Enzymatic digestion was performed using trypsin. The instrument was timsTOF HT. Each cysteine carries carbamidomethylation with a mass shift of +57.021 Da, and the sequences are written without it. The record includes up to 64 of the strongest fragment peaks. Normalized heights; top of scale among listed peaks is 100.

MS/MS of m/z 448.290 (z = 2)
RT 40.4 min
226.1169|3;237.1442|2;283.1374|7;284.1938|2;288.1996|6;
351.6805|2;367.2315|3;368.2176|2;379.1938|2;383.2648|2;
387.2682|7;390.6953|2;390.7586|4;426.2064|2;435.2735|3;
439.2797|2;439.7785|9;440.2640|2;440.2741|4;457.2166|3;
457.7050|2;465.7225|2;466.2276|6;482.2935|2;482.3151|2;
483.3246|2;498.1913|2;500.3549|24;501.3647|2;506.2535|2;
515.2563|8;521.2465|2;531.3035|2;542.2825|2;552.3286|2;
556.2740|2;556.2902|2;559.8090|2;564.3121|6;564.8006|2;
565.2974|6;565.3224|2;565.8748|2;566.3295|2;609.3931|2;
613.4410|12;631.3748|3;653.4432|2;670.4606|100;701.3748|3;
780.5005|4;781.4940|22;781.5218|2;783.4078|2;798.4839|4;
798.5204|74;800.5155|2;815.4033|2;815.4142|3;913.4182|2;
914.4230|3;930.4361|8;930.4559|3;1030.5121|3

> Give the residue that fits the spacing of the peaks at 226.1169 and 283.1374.
The interval measures 57.0205 and matches glycine (G), residue mass 57.0215.

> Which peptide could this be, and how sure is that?
PQGILVLR
Confidence in the match: confident, 99%

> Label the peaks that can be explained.
| m/z | ion |
|---|---|
| 288.20 | y2 |
| 387.27 | y3 |
| 500.35 | y4 |
| 613.44 | y5 |
| 670.46 | y6 |
| 798.52 | y7 |
| 226.12 | b2 |
| 283.14 | b3 |
| 483.32 | y4-17 |
| 653.44 | y6-17 |
| 781.49 | y7-17 |
| 379.19 | b4-17 |
| 439.28 | parent-18^2+ |
| 439.78 | parent-17^2+ |
| 284.19 | internal GIL |
| 383.26 | internal GILV |